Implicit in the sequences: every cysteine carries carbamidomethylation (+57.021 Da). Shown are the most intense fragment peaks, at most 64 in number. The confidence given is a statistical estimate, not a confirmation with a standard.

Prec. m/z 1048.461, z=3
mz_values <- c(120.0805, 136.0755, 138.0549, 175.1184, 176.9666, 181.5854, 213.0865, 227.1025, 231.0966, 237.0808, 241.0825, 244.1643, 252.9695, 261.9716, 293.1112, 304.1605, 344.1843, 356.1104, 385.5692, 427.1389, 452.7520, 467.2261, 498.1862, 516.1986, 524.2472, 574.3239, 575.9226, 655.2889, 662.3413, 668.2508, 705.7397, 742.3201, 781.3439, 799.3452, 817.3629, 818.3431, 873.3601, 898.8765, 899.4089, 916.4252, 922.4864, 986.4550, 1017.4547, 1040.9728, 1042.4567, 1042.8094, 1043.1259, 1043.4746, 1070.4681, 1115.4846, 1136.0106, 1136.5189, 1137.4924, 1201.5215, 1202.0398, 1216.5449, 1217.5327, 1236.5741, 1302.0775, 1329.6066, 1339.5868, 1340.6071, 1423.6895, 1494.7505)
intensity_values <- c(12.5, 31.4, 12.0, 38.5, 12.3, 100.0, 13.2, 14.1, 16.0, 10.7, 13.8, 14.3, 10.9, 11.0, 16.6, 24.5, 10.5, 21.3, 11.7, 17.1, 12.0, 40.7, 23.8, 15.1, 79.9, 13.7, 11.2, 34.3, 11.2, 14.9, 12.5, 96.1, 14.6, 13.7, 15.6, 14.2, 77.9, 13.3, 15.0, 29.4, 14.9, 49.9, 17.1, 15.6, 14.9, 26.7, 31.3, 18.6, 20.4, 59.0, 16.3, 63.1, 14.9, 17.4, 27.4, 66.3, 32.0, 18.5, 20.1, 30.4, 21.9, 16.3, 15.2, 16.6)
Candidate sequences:
#1 EEDAASTLVTGSEYETMLTEIMSMGYER (secure, 99%)
Modified residues: none | Elemental formula: C131H207N31O52S3 | Calculated monoisotopic mass: 3142.3668 Da | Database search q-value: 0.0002 | Source protein: UV excision repair protein RAD23 homolog A (RAD23A, P54725) | Precursor neutral mass: 3142.361 Da | Order not shown by the fragments: E1-A5, S6-L8, G11-E15, T16-M17
Interpreted peaks: 136.0755 = imm Y, 175.1184 = y_1, 231.0966 = a_2, 241.0825 = b_2-H2O, 293.1112 = int EY, 304.1605 = y_2, 344.1843 = int LTE, 356.1104 = b_3-H2O, 427.1389 = b_4-H2O, 467.2261 = y_3, 498.1862 = b_5-H2O, 516.1986 = b_5, 524.2472 = y_4, 655.2889 = y_5, 742.3201 = y_6, 781.3439 = y_13 2+, 799.3452 = b_8-H2O, 817.3629 = b_8, 873.3601 = y_7, 916.4252 = b_9, 986.4550 = y_8, 1017.4547 = b_10, 1042.4567 = precursor-H2O 3+, 1115.4846 = y_9, 1216.5449 = y_10, 1329.6066 = y_11

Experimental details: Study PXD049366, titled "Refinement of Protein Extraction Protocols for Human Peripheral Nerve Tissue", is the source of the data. Source organism: Homo sapiens. The sample: material: sural nerve tissue, fresh frozen; extract: RIPA buffer, Bullet Blender. The digest was prepared with trypsin. Data were collected with HCD fragmentation on Orbitrap Eclipse.